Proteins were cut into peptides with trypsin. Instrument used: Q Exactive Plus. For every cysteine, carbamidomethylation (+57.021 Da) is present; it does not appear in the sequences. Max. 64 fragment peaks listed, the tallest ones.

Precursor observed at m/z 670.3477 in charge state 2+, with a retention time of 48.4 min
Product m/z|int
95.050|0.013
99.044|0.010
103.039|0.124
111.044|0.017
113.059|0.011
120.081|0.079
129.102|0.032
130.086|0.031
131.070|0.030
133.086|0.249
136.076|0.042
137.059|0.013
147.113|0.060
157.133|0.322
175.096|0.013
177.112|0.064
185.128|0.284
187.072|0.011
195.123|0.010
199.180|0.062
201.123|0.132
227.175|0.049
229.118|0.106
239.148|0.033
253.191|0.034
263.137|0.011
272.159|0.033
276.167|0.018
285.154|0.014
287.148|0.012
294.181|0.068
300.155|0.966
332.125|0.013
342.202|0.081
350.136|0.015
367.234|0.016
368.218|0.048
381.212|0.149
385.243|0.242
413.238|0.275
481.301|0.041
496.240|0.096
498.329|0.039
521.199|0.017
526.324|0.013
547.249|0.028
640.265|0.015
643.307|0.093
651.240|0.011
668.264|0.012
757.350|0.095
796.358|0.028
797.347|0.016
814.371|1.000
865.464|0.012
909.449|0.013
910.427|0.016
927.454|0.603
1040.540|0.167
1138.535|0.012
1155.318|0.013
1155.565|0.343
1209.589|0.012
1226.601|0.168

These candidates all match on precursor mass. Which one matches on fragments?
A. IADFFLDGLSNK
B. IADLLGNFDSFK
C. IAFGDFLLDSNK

B fits best. In terms of matched b and y ions, the counts are 6 for A, 15 for B and 4 for C.

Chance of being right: 99%
Fragment annotation: 120.08 immonium F, 129.10 y1-H2O, 130.09 y1-NH3, 147.11 y1, 157.13 a2, 185.13 b2, 187.07 internal AD, 199.18 internal LL-CO, 201.12 internal DL-CO, 227.18 internal LL, 229.12 internal DL, 272.16 a3, 276.17 y2-H2O, 285.15 internal LGN, 294.18 y2, 300.16 b3, 332.13 internal FDS-H2O, 342.20 internal DLL, 350.14 internal FDS, 381.21 y3, 385.24 a4, 413.24 b4, 496.24 y4, 498.33 a5, 526.32 b5, 643.31 y5, 757.35 y6, 796.36 y7-H2O, 797.35 y7-NH3, 814.37 y7, 909.45 y8-H2O, 910.43 y8-NH3, 927.45 y8, 1040.54 y9, 1138.54 y10-NH3, 1155.57 y10, 1226.60 y11